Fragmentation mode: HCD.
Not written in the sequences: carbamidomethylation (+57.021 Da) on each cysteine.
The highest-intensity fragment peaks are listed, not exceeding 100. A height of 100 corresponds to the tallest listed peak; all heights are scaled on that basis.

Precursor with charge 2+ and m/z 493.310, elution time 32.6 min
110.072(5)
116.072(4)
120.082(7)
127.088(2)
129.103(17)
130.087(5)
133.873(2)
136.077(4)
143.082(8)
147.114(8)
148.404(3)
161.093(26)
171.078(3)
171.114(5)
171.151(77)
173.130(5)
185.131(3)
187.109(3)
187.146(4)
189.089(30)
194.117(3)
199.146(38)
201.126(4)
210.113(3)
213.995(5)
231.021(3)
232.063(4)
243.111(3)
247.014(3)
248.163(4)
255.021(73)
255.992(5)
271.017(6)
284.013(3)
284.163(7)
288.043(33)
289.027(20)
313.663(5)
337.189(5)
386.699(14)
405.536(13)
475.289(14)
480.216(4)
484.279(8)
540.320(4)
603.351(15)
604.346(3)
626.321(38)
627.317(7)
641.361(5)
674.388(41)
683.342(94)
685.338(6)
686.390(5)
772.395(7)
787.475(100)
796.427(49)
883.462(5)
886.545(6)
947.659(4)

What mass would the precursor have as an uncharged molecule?
984.605 Da, the result of (m/z minus 1.00728) times 2.

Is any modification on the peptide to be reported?
No modifications to list.

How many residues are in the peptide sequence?
9 amino acid residues.

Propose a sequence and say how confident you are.
VVLAQNLTK
Assignment confidence: secure

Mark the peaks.
129.103 y1-H2O, 130.087 y1-NH3, 147.114 y1, 171.151 a2, 199.146 b2, 248.163 y2, 475.289 y4, 603.351 y5, 674.388 y6, 787.475 y7, 886.545 y8

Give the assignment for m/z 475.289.
m/z 475.289 is assigned as y4, that is, the last 4 residues (NLTK), charge 1+.

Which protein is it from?
BTB/POZ domain-containing protein 6 (BTBD6, Q96KE9), residues 449 to 457.